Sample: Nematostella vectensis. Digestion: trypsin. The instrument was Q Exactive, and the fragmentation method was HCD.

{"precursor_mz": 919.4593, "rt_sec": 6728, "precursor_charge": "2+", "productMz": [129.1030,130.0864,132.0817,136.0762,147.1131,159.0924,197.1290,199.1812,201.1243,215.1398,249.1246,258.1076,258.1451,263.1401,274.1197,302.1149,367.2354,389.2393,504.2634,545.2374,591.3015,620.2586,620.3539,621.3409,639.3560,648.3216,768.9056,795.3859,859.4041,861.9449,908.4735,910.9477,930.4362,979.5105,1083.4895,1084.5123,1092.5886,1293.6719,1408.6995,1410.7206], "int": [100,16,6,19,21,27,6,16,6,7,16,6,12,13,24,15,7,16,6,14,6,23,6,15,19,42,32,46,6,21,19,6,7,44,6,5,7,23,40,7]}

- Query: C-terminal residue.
  Lysine, symbol K.

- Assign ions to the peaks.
  y1 (147.1131), y3 (389.2393), y4 (504.2634), y5 (591.3015), y6 (648.3216), y7 (795.3859), y8 (908.4735), y9 (979.5105), y10 (1092.5886), y12 (1293.6719), y13 (1408.6995), y14++ (768.9056), y15++ (861.9449), b2 (302.1149), b4 (545.2374), b7 (859.4041), b8 (930.4362), y1-H2O (129.1030), y1-NH3 (130.0864), y2-H2O (258.1451), a2 (274.1197), p-NH3++ (910.9477), immonium W (159.0924)

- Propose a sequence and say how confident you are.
  DWKDSNLALFGSDLEK [99%]

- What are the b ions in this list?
  b2, b4, b7 and b8.

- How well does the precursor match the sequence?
  Theoretical m/z 919.4520; mass error +8.0 ppm.

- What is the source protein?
  Gelsolin-like domain-containing protein (NEMVEDRAFT_v1g98719, A7RZ87), residues 11 to 26 (other genes whose proteins hold it: 1).